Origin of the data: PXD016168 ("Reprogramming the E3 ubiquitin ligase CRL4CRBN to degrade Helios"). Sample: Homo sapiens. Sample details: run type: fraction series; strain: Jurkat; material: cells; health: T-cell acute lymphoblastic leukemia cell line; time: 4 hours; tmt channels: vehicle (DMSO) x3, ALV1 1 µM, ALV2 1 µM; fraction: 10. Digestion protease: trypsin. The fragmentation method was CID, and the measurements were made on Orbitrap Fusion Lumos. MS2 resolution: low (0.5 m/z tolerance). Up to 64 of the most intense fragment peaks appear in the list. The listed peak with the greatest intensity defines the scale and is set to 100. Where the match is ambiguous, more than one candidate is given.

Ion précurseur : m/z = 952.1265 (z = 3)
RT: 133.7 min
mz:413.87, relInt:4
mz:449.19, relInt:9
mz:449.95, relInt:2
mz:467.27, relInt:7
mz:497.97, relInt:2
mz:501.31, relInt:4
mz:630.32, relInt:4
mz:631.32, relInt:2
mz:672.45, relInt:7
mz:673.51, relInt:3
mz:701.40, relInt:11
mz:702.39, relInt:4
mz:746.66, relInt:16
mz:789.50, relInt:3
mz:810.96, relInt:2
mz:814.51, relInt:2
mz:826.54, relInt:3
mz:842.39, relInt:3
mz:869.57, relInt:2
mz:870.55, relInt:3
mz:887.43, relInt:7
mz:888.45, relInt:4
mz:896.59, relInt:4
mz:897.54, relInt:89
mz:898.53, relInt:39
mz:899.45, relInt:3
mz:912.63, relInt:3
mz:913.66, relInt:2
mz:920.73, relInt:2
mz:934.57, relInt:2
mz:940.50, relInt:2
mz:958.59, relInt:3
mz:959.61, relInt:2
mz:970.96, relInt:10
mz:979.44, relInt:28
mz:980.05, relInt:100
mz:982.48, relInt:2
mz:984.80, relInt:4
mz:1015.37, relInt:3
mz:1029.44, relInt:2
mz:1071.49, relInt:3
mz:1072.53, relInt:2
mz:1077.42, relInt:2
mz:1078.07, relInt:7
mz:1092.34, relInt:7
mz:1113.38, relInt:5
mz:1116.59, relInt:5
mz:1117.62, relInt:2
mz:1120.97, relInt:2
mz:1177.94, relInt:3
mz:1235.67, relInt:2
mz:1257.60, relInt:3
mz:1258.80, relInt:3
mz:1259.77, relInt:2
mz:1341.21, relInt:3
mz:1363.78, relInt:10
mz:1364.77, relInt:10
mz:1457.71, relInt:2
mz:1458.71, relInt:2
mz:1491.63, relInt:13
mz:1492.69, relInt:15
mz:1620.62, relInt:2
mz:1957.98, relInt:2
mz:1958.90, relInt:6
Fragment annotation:
  630.32 y4
  701.40 y5
  887.43 y6
  958.59 y7
  1029.44 y8
  1116.59 y9
  1491.63 y12
  746.66 y12²⁺
  1957.98 y17
  979.44 y17²⁺
  1092.34 y20²⁺
  672.45 b6
  826.54 b8
  897.54 b9
  449.19 b9²⁺
  1235.67 b13
  1363.78 b14
  631.32 y4 iso1
  702.39 y5 iso1
  888.45 y6 iso1
  898.53 b9 iso1
  1117.62 y9 iso1
  1364.77 b14 iso1
Peptide: (tmt)-VATGGGPGAPPGSQPDYSAAWAEYYR 99%
Calculated monoisotopic mass: 2853.3561 Da | Matched intensity: 54% | Backbone bonds with an ion: 11 of 25 | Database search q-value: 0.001 | Taxon: Homo sapiens | Cleavage: one end was not made by the enzyme